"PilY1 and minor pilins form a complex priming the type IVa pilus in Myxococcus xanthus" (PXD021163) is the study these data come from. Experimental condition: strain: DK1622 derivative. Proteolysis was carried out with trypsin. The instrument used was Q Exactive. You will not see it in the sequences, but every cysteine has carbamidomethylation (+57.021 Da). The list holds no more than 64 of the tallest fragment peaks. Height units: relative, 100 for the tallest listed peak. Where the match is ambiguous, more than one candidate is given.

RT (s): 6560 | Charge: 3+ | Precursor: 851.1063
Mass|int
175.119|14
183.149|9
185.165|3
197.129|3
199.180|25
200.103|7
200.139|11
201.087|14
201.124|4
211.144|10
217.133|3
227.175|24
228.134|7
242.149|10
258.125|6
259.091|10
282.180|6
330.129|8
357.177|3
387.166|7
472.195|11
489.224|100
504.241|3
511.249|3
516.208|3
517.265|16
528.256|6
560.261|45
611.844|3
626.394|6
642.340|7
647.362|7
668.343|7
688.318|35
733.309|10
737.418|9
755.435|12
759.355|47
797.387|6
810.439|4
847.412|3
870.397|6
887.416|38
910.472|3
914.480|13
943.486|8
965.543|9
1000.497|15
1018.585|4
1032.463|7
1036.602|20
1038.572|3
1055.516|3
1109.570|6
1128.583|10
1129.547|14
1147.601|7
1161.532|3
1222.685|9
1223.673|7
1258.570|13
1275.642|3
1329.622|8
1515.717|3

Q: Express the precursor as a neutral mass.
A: That works out to 2550.297 Da: (m/z − 1.00728) × 3.

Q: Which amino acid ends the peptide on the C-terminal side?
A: Arginine (R).

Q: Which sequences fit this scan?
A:
* LILGGEATPLAWAEELQAQAPGCR	99%

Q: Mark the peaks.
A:
mz,ion
489.22,y4
759.36,y7
560.26,y5
887.42,y8
688.32,y6
199.18,a2
227.18,b2
1036.60,b11
1000.50,y9
201.09,internal EA
1129.55,y10
175.12,y1
1258.57,y11
755.44,b8
472.20,y4-NH3
259.09,internal EE
211.14,internal PL
242.15,internal LQ
737.42,b8-H2O
1222.69,b12
183.15,internal PL-CO
330.13,internal AEE
1329.62,y12
387.17,internal WAE
200.10,internal QA
228.13,internal LGG
668.34,internal PLAWAE
870.40,y8-NH3
282.18,internal PLA
258.13,internal AW
1018.59,b11-H2O
357.18,internal LGGE
516.21,internal WAEE
1515.72,y13

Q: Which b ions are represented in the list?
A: b2, b8, b11 and b12.

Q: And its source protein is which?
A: Non-ribosomal peptide synthase (MXAN_4598, Q1D3K7), residues 720 to 743.